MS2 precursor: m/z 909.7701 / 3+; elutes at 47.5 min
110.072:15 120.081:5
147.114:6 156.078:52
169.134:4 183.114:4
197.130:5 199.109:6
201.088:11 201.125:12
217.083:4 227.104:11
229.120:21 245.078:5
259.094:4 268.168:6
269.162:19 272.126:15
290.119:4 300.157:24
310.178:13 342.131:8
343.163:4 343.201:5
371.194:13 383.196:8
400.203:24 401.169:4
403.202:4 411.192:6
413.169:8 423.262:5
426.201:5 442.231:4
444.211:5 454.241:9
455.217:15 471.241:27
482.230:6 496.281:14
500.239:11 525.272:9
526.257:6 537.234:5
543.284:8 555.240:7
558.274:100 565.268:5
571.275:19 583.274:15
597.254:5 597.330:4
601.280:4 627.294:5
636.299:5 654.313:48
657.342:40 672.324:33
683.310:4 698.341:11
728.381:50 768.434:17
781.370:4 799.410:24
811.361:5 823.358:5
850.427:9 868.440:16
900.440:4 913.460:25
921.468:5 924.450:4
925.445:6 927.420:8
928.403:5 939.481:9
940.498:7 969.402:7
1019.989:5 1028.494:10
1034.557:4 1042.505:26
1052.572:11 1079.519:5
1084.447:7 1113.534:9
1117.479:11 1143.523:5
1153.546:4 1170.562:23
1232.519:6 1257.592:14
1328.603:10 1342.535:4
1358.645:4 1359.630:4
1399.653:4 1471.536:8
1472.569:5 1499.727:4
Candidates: {"VEAAEATPVALDSDTSGAENAAVSAMLH": "firm"}
Modified residues: none | Elemental formula: C113H183N31O45S | Theoretical neutral mass: 2726.2705 Da | Error: +6.6 ppm | Bonds covered: 23 of 27 | Protein: Coiled-coil domain-containing protein 97 (CCDC97, Q96F63) | Protein positions: 41-68 | Observed mass: 2726.288 Da | Order not fixed by the main ion series: V1-E2, P8-V9, D12-D14
Explained peaks: 156.08 -> y1, 269.16 -> y2, 400.20 -> y3, 471.24 -> y4, 558.27 -> y5, 657.34 -> y6, 728.38 -> y7, 799.41 -> y8, 913.46 -> y9, 1042.51 -> y10, 1113.53 -> y11, 1170.56 -> y12, 1257.59 -> y13, 1358.65 -> y14, 1028.49 -> y21++, 229.12 -> b2, 300.16 -> b3, 371.19 -> b4, 500.24 -> b5, 571.28 -> b6, 672.32 -> b7, 868.44 -> b9, 939.48 -> b10, 1052.57 -> b11, 1153.55 -> y12-NH3, 482.23 -> b5-H2O, 654.31 -> b7-H2O, 921.47 -> b10-H2O, 1034.56 -> b11-H2O, 201.13 -> a2, 343.20 -> a4, 543.28 -> a6, 169.13 -> int. PV-CO, 197.13 -> int. PV, 199.11 -> int. TP, 201.09 -> int. EA, 217.08 -> int. DT, 268.17 -> int. PVA, 272.13 -> int. EAA, 290.12 -> int. SAM, 343.16 -> int. AAEA, 401.17 -> int. EAAE, 403.20 -> int. SAML, 496.28 -> int. PVALD, 110.07 -> Imm-H

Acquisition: This sample is of Homo sapiens origin. Frag. method: HCD.